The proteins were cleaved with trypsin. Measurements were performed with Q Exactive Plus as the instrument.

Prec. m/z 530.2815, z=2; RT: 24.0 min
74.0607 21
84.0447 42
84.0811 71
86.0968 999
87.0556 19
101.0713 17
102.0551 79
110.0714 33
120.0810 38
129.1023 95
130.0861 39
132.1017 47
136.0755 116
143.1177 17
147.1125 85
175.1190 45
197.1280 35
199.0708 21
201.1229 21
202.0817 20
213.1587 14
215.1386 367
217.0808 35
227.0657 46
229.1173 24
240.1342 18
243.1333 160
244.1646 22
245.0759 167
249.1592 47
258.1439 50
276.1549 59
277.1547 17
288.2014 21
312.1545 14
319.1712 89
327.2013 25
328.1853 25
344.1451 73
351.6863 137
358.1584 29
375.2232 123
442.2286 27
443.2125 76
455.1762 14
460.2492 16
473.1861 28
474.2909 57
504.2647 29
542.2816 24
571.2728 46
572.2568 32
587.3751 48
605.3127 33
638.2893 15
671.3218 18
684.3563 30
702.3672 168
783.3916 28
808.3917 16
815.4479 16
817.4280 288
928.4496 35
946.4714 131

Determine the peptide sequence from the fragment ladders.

The 2+ precursor ion, m/z 530.2815, has neutral mass 1058.548 Da.

The y ladder begins at 19.018 (water plus a proton) and is read from the C-terminus:
y1 147.1125: +128.0947 = K
y2 276.1549: +129.0424 = E
y3 375.2232: +99.0683 = V
y4 474.2909: +99.0677 = V
y5 587.3751: +113.0842 = L/I
y7 817.4280: +230.0529 = tentatively D + D
y8 946.4714: +129.0434 = E
MH+ exceeds the last y ion by 113.08, corresponding to L/I

b series from the N-terminal end, starting value H+ (1.007):
b2 243.1333: +242.1260 = a gap consistent with E + L/I, or K + N
b3 358.1584: +115.0251 = D
b4 473.1861: +115.0277 = D

This spectrum was matched to LEDDLVVEK, which has a computed mass of 1058.550 Da. The steps do not tell L from I, so the letters chosen there are not shown by the ladders.

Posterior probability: 0.99
Peak assignments: 84.0447 (Imm-E-H2O), 84.0811 (Imm-K-NH3), 86.0968 (Imm-L/I), 102.0551 (Imm-E), 129.1023 (y1-H2O), 130.0861 (y1-NH3), 147.1125 (y1), 201.1229 (internal DL-CO), 213.1587 (internal LV), 215.1386 (a2), 217.0808 (internal ED-CO), 227.0657 (internal ED-H2O), 229.1173 (internal DL), 243.1333 (b2), 245.0759 (internal ED), 258.1439 (y2-H2O), 276.1549 (y2), 328.1853 (internal DLV), 344.1451 (internal DDL), 358.1584 (b3), 375.2232 (y3), 443.2125 (internal DDLV), 455.1762 (b4-H2O), 473.1861 (b4), 474.2909 (y4), 587.3751 (y5), 817.4280 (y7), 946.4714 (y8)